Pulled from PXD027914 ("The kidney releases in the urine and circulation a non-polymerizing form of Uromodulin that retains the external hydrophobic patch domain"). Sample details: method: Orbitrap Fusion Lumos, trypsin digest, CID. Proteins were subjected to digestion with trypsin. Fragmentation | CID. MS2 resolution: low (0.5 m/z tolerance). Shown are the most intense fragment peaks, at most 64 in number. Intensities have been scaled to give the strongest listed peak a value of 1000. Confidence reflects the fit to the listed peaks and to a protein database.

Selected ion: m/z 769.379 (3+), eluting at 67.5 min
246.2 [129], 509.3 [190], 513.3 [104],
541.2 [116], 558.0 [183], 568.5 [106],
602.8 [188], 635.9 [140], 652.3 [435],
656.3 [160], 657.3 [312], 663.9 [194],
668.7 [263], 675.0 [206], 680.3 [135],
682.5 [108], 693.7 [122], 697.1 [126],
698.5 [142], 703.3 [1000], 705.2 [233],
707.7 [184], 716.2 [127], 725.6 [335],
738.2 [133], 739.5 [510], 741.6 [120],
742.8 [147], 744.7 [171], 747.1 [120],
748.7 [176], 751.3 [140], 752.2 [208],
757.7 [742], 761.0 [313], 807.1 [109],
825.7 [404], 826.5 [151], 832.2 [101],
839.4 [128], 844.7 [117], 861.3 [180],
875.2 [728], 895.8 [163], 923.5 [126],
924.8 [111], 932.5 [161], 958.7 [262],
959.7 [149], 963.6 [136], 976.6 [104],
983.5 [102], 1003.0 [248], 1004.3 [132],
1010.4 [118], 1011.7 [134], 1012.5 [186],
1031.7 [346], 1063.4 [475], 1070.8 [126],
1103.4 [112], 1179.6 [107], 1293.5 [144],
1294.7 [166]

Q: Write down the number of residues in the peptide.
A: Its length is 22 residues.

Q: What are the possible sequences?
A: LAGKPTHVNVSVVM(+15.99)AEVDGTCY
Chance of being right: 99%
Runners-up: none

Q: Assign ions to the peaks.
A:
509.3 → b10++
558.0 → y5
602.8 → b12++
652.3 → b13++
657.3 → y6
705.2 → b7
725.6 → b14++
761.0 → b15++
825.7 → b16++
875.2 → b17++
923.5 → b18-H2O++
932.5 → b18++
1004.3 → y9
1011.7 → b20++
1063.4 → b21++
1103.4 → y10

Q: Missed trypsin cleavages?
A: The peptide contains none.

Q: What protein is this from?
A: Isoform 1 of Immunoglobulin heavy constant alpha 1 (IGHA1, P01876-1), residues 332 to 353.